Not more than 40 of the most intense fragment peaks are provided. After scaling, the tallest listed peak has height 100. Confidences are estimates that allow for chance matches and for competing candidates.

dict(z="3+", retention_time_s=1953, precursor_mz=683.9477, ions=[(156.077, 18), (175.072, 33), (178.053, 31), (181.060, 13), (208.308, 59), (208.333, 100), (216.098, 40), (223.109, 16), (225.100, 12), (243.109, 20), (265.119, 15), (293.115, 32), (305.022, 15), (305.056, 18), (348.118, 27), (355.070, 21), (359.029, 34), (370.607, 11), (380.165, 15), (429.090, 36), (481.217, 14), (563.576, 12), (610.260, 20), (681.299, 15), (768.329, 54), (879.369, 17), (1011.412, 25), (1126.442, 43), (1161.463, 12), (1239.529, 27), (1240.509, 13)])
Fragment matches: 156.077 = y1; 243.109 = y2; 380.165 = y3; 481.217 = y4; 610.260 = y5; 681.299 = y6; 768.329 = y7; 1011.412 = y9; 1126.442 = y10; 1239.529 = y11; 225.100 = y2-H2O; 879.369 = y8-NH3; 348.118 = b3-H2O; 175.072 = a2; 216.098 = int SQ; 265.119 = int YE-CO; 293.115 = int YE
Putative peptide: DSYETSQLDDQSAETHSH (prob. 99%)
Monoisotopic mass: 2048.8195 Da
Explained intensity: 52%
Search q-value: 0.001
Protein's organism: Homo sapiens
Observed mass: 2048.821 Da
Order not fixed by the main ion series: D1-Q7, D10-Q11

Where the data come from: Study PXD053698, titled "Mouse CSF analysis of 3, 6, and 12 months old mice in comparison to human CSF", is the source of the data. The study's record names Homo sapiens and Mus musculus. 5 µl CSF digested with LysC/trypsin in deoxycholate buffer, reduced/alkylated, STAGE-tip C18 desalted; nanoLC C18 30 cm column, 200 min gradient, Q Exactive top-10 data-dependent acquisition, label-free quantification. Sample conditions: clinical group: no history of neurological disease; material: cerebrospinal fluid. Cleavage enzyme: trypsin. Instrument: Q Exactive (fragmentation by HCD).